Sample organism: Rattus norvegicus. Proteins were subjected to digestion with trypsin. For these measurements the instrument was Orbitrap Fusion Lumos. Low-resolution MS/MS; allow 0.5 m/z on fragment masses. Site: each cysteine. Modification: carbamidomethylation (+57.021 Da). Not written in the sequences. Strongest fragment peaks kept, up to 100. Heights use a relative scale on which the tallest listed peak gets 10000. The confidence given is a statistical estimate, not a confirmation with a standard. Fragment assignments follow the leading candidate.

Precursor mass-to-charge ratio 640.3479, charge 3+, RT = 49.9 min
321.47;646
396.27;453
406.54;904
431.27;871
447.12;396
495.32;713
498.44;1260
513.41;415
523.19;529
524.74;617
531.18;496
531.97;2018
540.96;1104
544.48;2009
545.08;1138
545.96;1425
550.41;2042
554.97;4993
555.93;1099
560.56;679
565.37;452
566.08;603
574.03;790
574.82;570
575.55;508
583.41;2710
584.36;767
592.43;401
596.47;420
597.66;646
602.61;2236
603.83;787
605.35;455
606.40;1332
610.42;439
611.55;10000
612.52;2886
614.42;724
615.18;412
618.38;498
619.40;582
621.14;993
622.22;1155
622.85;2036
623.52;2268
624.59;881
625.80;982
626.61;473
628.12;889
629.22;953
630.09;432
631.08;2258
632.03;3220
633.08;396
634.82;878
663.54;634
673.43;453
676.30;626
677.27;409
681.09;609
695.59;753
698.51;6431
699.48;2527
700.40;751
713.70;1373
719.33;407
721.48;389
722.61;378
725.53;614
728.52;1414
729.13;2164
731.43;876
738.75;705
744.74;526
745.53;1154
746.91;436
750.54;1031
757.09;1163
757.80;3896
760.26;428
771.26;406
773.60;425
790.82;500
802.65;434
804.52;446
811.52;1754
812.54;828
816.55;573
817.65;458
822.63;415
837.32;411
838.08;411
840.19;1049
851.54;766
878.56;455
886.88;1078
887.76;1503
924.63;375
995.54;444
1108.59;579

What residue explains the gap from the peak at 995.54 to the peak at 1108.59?
For a gap of 113.05, the match is leucine or isoleucine (L/I), with residue mass 113.08.

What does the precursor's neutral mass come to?
Subtract 1.00728 from the m/z and multiply the result by 3: 1918.022 Da.

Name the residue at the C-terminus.
Lysine, i.e. K.

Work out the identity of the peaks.
431.27	y4
544.48	y5 +L
698.51	y7 +GP
811.52	y8 +I
406.54	y8++
606.40	y12++
995.54	b10
1108.59	b11 +L
554.97	b11++
623.52	y6-H2O
545.96	b11-H2O++
631.08	b13-H2O++
583.41	a6
498.44	b10++ or y10++
611.55	b12++ or b6
634.82	precursor-H2O+++
624.59	y6-H2O iso1
699.48	y7 iso1
812.54	y8 iso1

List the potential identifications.
LTHGDSPSEALIGPLGQVK 0.99